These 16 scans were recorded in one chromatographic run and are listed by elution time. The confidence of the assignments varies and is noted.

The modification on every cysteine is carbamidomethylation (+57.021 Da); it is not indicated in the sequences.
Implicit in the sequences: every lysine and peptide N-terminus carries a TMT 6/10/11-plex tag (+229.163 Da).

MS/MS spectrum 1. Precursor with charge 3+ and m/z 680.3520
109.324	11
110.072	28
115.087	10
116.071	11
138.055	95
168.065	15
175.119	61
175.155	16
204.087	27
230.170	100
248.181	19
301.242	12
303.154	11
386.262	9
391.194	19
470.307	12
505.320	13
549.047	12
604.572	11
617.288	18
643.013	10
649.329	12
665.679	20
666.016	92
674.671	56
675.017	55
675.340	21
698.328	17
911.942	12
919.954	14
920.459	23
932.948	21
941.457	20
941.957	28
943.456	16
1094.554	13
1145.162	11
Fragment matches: no ion series assigned
Peptide: unidentified

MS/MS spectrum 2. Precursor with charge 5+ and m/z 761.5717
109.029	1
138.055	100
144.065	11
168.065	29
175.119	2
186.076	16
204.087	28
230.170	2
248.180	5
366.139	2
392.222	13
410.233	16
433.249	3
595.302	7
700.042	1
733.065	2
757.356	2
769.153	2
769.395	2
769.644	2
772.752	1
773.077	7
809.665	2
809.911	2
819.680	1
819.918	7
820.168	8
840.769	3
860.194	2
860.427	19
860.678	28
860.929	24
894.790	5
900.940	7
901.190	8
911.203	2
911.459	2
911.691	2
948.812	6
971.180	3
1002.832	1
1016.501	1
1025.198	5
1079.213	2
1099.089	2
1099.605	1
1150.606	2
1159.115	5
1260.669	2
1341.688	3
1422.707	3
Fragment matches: no ion series assigned
Peptide: no reliable match

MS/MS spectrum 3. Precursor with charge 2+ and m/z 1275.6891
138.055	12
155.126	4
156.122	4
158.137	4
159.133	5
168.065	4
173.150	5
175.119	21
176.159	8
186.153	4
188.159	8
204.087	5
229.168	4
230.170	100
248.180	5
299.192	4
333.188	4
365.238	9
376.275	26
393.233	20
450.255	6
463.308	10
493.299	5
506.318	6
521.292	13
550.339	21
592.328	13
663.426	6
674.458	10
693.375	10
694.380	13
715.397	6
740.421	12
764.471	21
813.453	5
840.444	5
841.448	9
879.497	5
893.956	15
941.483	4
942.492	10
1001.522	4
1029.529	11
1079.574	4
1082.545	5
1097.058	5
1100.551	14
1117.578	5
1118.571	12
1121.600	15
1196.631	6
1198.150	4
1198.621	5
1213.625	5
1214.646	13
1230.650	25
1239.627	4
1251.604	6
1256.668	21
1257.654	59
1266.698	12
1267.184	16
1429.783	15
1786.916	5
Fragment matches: no ion series assigned
Peptide: no confident match

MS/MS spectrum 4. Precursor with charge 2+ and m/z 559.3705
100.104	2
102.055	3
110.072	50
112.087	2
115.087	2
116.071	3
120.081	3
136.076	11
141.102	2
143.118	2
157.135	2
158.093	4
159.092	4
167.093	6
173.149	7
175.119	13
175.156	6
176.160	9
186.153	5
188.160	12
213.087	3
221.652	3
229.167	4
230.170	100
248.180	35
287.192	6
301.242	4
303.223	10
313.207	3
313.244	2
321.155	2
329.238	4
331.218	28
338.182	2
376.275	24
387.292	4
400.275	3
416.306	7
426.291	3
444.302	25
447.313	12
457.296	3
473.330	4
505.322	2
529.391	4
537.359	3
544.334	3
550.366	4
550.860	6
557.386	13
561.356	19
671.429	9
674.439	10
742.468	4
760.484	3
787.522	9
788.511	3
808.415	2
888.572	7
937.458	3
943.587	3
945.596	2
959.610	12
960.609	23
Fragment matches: no ion series assigned
Peptide: no reliable match

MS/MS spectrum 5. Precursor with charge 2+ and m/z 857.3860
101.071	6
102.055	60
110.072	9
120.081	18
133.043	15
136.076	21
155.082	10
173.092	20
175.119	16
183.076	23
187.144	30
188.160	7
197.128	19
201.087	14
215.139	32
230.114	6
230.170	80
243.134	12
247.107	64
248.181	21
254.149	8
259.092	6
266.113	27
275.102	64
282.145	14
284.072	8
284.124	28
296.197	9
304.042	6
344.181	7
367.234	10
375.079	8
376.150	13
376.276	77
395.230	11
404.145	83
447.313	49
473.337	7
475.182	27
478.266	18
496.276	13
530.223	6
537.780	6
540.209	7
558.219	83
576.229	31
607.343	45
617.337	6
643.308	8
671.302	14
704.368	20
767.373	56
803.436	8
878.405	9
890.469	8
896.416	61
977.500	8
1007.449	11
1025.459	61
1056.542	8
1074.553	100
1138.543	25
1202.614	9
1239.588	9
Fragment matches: no ion series assigned
Peptide: no confident match

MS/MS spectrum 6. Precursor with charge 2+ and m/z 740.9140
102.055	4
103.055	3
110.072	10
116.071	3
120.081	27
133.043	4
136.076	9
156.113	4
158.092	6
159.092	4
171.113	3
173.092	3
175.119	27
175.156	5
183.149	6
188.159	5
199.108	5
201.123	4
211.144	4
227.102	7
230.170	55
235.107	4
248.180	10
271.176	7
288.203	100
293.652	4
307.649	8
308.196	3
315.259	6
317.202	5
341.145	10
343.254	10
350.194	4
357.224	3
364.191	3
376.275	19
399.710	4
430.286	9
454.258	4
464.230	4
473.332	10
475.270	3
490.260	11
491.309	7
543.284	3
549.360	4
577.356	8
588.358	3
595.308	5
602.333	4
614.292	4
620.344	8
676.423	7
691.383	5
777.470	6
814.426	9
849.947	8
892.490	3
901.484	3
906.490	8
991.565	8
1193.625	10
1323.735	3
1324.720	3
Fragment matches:
- 175.119: y1 +R
- 288.203: y2 +L
- 490.260: y4 +DS
- 343.254: b1 +L
- 676.423: b4 +LYG
- 892.490: b6 +DT
- 991.565: b7 +V
- 1193.625: b9 +DS
- 158.092: y1-NH3
- 271.176: y2-NH3
- 357.224: y3-H2O
- 315.259: a1
- 136.076: imm. Y
- 230.170: tag ion
Peptide: LLYGDTVDSLR
Confidence: 0.70
Lower-ranked matches: none

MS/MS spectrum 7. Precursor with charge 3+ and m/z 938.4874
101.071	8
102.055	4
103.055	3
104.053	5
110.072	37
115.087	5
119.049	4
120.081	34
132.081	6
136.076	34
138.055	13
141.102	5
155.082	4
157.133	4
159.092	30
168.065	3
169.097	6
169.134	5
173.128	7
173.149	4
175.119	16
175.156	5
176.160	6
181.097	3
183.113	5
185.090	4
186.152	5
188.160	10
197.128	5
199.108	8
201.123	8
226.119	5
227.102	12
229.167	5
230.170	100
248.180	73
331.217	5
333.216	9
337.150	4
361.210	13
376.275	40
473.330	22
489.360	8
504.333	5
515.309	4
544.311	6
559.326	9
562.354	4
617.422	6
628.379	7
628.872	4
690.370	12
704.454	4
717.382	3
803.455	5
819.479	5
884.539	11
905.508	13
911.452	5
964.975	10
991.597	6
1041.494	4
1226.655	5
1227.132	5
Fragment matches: no ion series assigned
Peptide: unassigned

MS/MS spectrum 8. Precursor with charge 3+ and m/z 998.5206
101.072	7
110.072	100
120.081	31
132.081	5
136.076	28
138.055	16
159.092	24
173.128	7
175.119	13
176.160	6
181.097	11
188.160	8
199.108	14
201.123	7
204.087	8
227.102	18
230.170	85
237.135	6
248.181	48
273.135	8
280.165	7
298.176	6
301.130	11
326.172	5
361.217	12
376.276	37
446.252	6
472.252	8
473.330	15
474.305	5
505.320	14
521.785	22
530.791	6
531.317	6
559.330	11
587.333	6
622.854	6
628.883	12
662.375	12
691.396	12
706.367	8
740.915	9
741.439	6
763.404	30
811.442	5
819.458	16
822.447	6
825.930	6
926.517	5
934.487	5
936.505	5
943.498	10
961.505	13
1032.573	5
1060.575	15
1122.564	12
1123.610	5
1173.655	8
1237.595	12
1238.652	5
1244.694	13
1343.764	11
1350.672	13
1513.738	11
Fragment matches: no ion series assigned
Peptide: unidentified

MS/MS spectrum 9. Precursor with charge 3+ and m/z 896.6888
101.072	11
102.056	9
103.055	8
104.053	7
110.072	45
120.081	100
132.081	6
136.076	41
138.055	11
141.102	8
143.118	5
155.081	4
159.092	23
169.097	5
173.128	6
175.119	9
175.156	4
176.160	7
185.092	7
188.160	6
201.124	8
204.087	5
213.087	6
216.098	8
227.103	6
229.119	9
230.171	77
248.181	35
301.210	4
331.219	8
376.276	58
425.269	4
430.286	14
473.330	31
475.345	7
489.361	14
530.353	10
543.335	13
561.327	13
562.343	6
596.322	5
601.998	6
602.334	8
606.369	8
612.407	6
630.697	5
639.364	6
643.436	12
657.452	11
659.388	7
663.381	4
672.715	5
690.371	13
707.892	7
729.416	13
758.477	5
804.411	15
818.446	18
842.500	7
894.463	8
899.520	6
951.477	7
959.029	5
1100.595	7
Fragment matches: no ion series assigned
Peptide: unassigned

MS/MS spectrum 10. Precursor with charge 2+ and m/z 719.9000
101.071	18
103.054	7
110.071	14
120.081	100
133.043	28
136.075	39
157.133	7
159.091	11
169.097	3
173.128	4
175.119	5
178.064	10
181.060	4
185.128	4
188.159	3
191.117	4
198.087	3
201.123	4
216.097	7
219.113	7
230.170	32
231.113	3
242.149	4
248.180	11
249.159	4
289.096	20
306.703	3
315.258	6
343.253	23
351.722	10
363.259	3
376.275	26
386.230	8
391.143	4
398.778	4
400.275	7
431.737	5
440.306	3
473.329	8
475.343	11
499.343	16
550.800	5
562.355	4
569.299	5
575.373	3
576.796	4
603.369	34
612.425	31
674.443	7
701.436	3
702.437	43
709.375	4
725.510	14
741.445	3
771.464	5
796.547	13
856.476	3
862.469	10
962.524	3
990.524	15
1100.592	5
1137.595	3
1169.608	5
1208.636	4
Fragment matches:
- 343.253: b1 +L
- 440.306: b2 +P
- 603.369: b3 +Y
- 702.437: b4 +V
- 862.469: b5 +C
- 990.524: b6 +Q
- 1137.595: b7 +F
- 1208.636: b8 +A
- 315.258: a1
- 575.373: a3
- 674.443: a4
- 101.071: imm. Q
- 120.081: imm. F
- 133.043: imm. C(cam)
- 136.075: imm. Y
- 230.170: tag ion
Peptide: LPYVCQFAIV
Confidence: 0.90
Lower-ranked matches: none
Monoisotopic mass: 1437.7893 Da | Precursor error: -2.7 ppm | Explained intensity: 51% | Bonds covered: 8 of 9 | Source protein: Tetranectin (CLEC3B, Q2KIS7) | Residues: 193-202 | Species: Bos taurus

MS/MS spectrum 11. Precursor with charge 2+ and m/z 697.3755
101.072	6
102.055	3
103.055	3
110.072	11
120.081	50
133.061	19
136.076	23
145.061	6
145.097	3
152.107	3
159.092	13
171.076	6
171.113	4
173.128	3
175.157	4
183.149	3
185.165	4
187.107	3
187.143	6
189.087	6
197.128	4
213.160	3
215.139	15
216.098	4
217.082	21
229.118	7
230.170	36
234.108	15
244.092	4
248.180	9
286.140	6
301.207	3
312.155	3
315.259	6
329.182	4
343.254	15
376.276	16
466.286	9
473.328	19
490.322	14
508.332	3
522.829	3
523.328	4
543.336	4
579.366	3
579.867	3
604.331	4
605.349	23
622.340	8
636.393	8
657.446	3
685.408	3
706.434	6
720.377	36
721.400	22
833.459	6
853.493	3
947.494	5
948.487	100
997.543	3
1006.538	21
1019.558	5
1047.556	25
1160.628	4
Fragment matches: no ion series assigned
Peptide: none found

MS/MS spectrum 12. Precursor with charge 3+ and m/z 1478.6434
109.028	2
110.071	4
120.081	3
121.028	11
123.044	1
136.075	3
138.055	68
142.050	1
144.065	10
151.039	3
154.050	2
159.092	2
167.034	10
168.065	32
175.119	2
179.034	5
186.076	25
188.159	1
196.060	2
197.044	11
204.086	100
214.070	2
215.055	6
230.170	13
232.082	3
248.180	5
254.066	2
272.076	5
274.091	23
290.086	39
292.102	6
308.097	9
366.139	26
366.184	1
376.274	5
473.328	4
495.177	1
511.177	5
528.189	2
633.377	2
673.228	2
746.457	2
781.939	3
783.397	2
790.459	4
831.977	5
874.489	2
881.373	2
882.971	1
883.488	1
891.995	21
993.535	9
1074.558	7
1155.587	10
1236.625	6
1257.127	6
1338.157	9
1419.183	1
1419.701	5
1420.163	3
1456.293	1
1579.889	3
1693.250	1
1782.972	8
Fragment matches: no ion series assigned
Peptide: not identified

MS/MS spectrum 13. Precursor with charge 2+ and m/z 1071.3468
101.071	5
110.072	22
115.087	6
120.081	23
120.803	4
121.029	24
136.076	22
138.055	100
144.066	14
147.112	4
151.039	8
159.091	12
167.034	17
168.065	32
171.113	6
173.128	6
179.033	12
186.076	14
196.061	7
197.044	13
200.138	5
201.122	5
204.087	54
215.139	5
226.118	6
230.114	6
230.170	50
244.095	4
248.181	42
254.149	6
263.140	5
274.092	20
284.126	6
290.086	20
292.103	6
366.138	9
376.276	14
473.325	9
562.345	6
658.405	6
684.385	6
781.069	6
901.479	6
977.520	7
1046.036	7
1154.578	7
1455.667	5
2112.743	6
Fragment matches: no ion series assigned
Peptide: no confident match

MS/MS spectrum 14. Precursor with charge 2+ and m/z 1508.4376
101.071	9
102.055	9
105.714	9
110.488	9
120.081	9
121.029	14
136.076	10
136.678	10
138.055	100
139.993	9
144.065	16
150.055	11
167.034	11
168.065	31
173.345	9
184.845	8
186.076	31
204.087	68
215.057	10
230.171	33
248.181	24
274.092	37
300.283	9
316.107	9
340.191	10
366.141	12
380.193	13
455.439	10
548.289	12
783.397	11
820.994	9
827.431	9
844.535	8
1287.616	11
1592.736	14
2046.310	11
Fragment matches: no ion series assigned
Peptide: no peptide assigned

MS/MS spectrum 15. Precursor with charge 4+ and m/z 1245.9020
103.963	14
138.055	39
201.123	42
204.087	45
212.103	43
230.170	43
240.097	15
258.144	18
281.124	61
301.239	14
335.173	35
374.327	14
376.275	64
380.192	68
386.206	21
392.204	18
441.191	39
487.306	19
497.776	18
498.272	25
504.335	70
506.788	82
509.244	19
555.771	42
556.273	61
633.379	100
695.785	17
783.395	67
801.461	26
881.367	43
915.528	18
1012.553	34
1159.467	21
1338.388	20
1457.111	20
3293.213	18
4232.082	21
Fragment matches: no ion series assigned
Peptide: unassigned

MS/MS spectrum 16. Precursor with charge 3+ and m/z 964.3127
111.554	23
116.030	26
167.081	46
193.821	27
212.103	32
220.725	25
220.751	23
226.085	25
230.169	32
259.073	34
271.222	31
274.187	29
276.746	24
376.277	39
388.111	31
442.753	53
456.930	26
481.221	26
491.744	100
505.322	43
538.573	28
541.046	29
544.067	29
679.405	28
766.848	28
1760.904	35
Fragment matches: no ion series assigned
Peptide: unidentified

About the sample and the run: The material is from Bos taurus. Naturally occurring bovine mastitis was studied by quantifying milk and serum proteome changes in healthy cows, cows with subclinical mastitis and cows with clinical mastitis. Samples from individual cows were TMT sixplex labelled together with a pooled internal standard and analysed by shotgun LC-MS/MS; these runs are the serum sets. The sample: material: serum. The proteins underwent trypsin digestion. Spectrometer: Q Exactive.